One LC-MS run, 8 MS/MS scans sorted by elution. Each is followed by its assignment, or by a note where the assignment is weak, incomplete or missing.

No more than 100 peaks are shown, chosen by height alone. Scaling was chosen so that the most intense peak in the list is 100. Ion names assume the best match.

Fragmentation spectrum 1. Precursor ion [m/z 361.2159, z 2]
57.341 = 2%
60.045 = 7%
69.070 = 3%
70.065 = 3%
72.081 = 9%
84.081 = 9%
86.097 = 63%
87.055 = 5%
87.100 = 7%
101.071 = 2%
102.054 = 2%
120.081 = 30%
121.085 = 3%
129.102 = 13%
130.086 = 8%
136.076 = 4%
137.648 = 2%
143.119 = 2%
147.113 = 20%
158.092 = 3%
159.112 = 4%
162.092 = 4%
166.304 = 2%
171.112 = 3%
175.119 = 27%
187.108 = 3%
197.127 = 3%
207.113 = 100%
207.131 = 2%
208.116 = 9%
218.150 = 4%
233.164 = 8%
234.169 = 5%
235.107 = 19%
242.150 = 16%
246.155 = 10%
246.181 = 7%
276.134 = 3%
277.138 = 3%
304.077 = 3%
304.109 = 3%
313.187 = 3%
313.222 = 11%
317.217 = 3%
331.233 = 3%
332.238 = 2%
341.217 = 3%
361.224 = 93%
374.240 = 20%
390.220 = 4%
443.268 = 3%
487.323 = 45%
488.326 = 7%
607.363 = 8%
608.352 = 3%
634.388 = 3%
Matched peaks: 147.113 is y1 | 246.181 is y2 | 317.217 is y3 | 374.240 is y4 | 487.323 is y5 | 634.388 is y6 | 235.107 is b2 | 129.102 is y1-H2O | 130.086 is y1-NH3 | 60.045 is a1 | 207.113 is a2 | 143.119 is internal-LG-CO | 171.112 is internal-LG | 242.150 is internal-LGA | 341.217 is internal-LGAV | 72.081 is V immonium | 84.081 is K-NH3 immonium | 86.097 is L/I immonium | 120.081 is F immonium | 87.100 is L/I immonium 13C | 121.085 is F immonium 13C | 208.116 is a2 13C | 488.326 is y5 13C
Proposed peptide: SFLGAVK
Certainty: fairly confident
Chemical formula: C34H56N8O9
Calculated monoisotopic mass: 720.4170 Da
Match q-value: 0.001
Order taken from the database: none

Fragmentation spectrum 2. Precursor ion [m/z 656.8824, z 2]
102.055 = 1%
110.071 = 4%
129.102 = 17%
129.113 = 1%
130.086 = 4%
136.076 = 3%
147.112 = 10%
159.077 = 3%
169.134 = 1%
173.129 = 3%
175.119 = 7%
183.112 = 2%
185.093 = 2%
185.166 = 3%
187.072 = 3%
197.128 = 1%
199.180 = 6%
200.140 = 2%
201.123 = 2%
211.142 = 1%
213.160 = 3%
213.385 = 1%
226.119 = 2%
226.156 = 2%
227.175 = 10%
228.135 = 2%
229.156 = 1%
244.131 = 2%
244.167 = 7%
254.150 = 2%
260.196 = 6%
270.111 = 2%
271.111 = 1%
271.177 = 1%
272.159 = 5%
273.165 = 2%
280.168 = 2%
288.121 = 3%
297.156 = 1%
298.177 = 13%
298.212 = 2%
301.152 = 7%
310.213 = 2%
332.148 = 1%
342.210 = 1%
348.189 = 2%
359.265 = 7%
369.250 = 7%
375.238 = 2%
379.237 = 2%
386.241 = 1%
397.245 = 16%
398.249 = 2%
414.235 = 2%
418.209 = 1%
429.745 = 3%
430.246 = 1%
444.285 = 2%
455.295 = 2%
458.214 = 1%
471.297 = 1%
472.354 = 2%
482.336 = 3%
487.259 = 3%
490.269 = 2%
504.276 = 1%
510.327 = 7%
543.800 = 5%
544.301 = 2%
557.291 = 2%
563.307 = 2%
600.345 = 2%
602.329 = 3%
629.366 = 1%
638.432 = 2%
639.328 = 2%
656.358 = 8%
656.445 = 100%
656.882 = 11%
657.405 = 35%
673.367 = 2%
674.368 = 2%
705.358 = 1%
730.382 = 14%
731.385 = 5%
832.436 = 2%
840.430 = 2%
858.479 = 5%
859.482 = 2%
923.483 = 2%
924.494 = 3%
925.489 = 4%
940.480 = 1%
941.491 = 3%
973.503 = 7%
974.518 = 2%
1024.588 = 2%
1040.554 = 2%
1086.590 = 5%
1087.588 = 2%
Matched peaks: 175.119 is y1 | 418.209 is y3 | 602.329 is y5 | 673.367 is y6 | 730.382 is y7 | 858.479 is y8 | 429.745 is y8^2 | 973.503 is y9 | 487.259 is y9^2 | 1086.590 is y10 | 543.800 is y10^2 | 600.345 is y11^2 | 227.175 is b2 | 455.295 is b4 | 199.180 is a2 | 656.882 is precursor^2 | 301.152 is internal-DKG | 414.235 is internal-IDKG | 102.055 is E immonium | 129.113 is R immonium | 430.246 is y8^2 13C | 544.301 is y10^2 13C | 674.368 is y6 13C | 731.385 is y7 13C | 859.482 is y8 13C | 1087.588 is y10 13C
Proposed peptide: LLIDKGAALNER
Certainty: confident
Chemical formula: C57H101N17O18
Calculated monoisotopic mass: 1311.7510 Da
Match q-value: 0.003
Order taken from the database: A8-L9, N10-E11

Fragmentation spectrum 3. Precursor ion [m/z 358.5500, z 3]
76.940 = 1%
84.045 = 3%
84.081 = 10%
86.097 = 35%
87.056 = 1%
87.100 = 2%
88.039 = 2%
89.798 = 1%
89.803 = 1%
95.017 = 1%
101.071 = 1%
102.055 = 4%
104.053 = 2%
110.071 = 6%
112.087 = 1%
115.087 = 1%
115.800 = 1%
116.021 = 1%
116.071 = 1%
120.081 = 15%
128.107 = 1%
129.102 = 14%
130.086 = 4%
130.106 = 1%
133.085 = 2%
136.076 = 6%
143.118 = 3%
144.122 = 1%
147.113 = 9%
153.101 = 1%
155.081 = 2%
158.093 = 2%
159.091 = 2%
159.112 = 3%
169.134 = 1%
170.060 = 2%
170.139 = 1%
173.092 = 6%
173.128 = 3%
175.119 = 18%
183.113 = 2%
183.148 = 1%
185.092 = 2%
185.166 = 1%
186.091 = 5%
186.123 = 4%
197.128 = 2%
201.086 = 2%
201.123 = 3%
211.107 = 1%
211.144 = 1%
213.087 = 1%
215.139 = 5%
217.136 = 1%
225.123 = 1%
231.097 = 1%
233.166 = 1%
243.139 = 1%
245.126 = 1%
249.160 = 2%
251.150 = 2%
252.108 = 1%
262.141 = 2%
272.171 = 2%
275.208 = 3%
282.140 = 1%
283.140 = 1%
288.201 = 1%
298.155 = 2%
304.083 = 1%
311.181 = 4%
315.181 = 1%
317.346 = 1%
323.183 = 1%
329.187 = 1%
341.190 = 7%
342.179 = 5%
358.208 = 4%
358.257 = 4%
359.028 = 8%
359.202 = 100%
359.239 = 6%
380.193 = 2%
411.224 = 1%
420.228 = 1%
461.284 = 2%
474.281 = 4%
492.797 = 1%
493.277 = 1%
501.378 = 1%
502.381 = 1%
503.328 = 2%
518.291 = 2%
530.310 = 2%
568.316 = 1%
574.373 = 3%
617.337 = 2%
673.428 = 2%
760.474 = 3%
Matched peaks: 147.113 is y1 | 275.208 is y2 | 461.284 is y3 | 574.373 is y4 | 673.428 is y5 | 760.474 is y6 | 201.086 is b2 | 129.102 is y1-H2O | 130.086 is y1-NH3 | 492.797 is y8-H2O^2 | 173.092 is a2 | 84.045 is E-H2O immonium | 84.081 is K-NH3 immonium | 86.097 is L/I immonium | 102.055 is E immonium | 159.091 is W immonium | 87.100 is L/I immonium 13C | 130.106 is y1-H2O 13C
Proposed peptide: AELSVIWKK
Certainty: fairly confident
Chemical formula: C51H84N12O13
Calculated monoisotopic mass: 1072.6281 Da
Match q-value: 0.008
Order taken from the database: A1-E2

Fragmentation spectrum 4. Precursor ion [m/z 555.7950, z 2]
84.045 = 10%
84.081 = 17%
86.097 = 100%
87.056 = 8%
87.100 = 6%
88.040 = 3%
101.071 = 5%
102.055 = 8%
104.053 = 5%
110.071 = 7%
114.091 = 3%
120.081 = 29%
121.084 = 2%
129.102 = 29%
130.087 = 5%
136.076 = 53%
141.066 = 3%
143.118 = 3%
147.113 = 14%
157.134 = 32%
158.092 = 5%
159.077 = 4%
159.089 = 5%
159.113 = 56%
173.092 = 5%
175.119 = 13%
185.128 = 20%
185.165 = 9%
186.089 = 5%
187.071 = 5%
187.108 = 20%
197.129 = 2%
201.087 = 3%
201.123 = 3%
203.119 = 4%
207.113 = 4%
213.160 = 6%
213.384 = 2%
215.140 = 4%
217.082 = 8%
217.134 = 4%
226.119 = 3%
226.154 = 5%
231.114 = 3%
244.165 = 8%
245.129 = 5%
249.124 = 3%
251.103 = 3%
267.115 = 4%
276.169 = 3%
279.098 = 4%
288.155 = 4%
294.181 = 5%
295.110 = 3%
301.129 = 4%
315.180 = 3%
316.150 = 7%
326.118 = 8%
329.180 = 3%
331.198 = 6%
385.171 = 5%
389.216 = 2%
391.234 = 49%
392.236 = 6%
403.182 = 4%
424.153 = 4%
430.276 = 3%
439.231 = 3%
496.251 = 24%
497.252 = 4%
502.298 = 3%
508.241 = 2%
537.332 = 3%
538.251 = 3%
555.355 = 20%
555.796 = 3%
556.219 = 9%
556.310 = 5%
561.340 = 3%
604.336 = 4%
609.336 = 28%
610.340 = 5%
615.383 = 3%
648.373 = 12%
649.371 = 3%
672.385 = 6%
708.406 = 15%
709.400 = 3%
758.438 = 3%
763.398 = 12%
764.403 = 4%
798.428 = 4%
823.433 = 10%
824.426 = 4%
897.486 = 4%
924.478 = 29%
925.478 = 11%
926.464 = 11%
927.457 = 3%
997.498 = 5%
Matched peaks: 147.113 is y1 | 294.181 is y2 | 391.234 is y3 | 561.340 is y5 | 648.373 is y6 | 763.398 is y7 | 926.464 is y8 | 997.498 is y9 | 185.128 is b2 | 129.102 is y1-H2O | 130.087 is y1-NH3 | 276.169 is y2-H2O | 157.134 is a2 | 555.796 is precursor^2 | 84.081 is K-NH3 immonium | 86.097 is L/I immonium | 88.040 is D immonium | 120.081 is F immonium | 136.076 is Y immonium | 87.100 is L/I immonium 13C | 121.084 is F immonium 13C | 392.236 is y3 13C | 649.371 is y6 13C | 764.403 is y7 13C
Proposed peptide: LAYDSGIPFK
Certainty: confident
Chemical formula: C53H79N11O15
Calculated monoisotopic mass: 1109.5757 Da
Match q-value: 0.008
Order taken from the database: G6-I7

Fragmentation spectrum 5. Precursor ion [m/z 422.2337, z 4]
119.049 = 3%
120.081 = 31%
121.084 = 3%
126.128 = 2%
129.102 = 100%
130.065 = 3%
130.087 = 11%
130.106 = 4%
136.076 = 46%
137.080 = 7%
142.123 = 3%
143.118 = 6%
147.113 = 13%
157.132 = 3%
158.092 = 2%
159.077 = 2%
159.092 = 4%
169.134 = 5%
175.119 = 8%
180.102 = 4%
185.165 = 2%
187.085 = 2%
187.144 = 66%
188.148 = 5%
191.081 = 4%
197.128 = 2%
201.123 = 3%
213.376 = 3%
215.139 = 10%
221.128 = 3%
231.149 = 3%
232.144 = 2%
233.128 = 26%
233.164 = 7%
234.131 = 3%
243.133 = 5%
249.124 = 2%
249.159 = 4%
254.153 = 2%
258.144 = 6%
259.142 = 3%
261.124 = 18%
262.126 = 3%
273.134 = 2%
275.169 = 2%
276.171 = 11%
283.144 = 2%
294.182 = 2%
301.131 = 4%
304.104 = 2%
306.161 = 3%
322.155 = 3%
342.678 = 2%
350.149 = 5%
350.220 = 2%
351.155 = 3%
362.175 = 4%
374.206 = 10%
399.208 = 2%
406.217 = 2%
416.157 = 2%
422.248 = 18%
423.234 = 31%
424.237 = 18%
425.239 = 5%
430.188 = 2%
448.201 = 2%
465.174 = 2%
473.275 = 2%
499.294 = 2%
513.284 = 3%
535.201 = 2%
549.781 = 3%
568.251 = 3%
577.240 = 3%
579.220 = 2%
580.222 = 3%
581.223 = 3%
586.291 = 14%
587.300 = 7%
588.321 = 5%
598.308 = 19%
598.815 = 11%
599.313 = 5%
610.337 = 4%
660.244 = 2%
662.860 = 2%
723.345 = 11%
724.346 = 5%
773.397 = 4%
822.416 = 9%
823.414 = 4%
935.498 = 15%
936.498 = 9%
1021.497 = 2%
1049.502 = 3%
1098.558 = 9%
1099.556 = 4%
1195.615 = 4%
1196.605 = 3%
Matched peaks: -
Proposed peptide: no reliable match

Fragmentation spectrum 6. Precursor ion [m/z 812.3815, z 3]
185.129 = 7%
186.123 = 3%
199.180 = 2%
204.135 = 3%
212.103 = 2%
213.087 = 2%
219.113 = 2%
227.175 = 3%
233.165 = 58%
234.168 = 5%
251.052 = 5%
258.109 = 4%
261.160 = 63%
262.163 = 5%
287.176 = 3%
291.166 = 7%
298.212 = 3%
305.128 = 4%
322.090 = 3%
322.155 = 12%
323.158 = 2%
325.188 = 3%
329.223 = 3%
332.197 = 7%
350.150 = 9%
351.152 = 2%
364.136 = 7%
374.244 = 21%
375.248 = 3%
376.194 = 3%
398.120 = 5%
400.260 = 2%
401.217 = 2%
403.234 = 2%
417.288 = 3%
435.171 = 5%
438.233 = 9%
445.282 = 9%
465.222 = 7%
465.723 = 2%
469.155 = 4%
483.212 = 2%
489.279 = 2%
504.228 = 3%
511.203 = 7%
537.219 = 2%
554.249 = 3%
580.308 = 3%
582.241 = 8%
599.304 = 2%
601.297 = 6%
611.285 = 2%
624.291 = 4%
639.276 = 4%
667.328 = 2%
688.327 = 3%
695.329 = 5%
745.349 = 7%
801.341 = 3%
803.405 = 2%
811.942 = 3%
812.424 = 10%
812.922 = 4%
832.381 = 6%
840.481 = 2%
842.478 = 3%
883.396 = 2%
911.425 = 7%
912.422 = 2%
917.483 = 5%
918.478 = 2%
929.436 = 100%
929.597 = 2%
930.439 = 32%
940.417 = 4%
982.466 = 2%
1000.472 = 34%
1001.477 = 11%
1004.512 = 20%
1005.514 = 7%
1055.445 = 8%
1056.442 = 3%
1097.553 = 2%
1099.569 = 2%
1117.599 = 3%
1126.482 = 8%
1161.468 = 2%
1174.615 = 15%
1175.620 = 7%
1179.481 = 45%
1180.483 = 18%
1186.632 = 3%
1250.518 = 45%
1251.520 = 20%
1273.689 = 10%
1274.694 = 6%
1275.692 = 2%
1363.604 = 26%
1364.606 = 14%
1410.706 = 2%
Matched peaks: 580.308 is y5 | 695.329 is y6 | 883.396 is y8 | 940.417 is y9 | 258.109 is b3 | 599.304 is b6 | 1097.553 is b11 | 554.249 is y11-H2O^2 | 832.381 is y16-NH3^2
Proposed peptide: ADAVELGVENVNVANGGMDGNYVK
Certainty: tentative

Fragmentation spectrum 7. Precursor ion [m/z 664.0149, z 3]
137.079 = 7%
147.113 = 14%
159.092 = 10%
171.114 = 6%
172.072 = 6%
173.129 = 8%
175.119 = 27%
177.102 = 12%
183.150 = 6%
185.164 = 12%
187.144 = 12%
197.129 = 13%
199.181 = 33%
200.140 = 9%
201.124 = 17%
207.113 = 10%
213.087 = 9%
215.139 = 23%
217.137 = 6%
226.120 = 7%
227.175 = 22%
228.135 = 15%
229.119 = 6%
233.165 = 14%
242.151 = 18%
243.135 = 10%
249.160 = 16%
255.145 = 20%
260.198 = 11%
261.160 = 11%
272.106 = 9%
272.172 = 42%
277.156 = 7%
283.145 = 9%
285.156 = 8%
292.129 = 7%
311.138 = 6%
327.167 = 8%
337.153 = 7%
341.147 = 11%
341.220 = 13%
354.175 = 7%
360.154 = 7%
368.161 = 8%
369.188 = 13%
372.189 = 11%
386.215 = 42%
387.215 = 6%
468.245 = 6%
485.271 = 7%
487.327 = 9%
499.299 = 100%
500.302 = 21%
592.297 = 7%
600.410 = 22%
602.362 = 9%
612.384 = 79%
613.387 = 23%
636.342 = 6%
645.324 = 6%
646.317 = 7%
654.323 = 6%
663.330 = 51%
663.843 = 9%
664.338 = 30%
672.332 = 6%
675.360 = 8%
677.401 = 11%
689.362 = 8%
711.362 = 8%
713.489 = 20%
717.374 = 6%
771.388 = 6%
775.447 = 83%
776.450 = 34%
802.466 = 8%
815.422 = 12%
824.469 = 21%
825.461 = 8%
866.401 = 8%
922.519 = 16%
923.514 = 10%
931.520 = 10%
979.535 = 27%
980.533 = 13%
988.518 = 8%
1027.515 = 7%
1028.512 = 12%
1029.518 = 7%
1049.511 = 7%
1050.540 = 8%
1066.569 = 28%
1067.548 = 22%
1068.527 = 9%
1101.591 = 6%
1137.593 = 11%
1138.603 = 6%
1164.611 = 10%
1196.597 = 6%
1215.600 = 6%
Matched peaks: -
Proposed peptide: unidentified

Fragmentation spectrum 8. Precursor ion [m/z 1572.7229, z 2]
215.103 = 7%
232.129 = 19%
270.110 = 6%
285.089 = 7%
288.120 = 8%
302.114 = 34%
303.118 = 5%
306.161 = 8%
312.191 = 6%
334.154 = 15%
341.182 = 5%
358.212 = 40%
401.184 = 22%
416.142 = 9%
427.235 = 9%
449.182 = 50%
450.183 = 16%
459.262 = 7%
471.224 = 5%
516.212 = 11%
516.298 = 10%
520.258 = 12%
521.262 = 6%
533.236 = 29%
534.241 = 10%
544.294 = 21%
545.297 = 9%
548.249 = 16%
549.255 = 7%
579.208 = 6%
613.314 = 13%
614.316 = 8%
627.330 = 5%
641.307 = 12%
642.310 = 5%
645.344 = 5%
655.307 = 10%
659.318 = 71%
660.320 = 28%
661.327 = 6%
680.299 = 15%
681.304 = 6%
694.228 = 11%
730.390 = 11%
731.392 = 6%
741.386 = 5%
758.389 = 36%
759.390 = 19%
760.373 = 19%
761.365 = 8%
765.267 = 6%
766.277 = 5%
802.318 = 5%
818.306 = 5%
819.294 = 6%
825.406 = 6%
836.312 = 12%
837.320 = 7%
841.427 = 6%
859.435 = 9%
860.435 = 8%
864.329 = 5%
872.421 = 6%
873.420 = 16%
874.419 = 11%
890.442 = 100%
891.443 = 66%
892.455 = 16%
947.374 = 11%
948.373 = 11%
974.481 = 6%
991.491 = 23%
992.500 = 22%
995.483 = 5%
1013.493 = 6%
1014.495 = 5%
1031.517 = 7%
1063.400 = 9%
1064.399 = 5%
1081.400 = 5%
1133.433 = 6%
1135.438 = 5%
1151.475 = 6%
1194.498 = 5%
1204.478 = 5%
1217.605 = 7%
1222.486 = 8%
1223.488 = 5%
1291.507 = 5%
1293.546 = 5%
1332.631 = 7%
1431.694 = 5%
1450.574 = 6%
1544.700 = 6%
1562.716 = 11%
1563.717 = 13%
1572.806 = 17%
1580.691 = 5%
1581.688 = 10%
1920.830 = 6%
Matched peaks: -
Proposed peptide: not identified

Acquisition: The sample comes from Maribacter sp. MAR_2009_72. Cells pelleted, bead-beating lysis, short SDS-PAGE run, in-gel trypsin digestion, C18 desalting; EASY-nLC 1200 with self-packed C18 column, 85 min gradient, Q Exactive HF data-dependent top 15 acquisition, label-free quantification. Digestion: trypsin. Which instrument and fragmentation? Q Exactive HF and HCD.